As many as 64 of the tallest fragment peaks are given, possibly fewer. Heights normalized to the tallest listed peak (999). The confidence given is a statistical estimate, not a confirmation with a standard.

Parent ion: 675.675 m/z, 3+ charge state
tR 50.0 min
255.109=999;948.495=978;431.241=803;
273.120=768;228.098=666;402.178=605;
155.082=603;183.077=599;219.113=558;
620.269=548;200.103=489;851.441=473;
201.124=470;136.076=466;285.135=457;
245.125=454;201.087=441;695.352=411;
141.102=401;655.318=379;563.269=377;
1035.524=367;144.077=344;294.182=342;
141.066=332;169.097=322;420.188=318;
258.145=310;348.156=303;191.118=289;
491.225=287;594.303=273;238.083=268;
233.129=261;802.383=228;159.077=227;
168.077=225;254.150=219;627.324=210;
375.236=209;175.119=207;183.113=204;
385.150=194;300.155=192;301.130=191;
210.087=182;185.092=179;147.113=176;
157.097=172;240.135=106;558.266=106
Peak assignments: y(1) = 147.11 | y(2) = 294.18 | y(3) = 431.24 | y(4) = 594.30 | y(5) = 695.35 | y(7) = 851.44 | y(8) = 948.50 | y(9) = 1035.52 | b(2) = 273.12 | b(3) = 420.19 | b(4) = 491.23 | b(5) = 620.27 | b(2)-H2O = 255.11 | b(3)-H2O = 402.18 | a(1) = 144.08 | a(2) = 245.13 | int TG-H2O = 141.07 | int PG = 155.08 | int GV = 157.10 | int TG = 159.08 | int AE-H2O = 183.08 | int VT-H2O = 183.11 | int SP = 185.09 | int FA-CO = 191.12 | int AE = 201.09 | int VT = 201.12 | int FA = 219.11 | int VTG-H2O = 240.14 | int PGV = 254.15 | int VTG = 258.15 | int HF = 285.14 | int AEV = 300.16 | int YH = 301.13 | int FAE = 348.16 | int PGVTYH = 655.32 | immonium Y = 136.08
Likeliest peptide: [+57.0215]-NTFAEVTGLSPGVTYHFK [75%]

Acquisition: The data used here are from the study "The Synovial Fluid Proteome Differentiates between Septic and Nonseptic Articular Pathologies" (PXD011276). Organism(s): Equus caballus. Proteins were digested with trypsin. Instrument of acquisition: Q Exactive.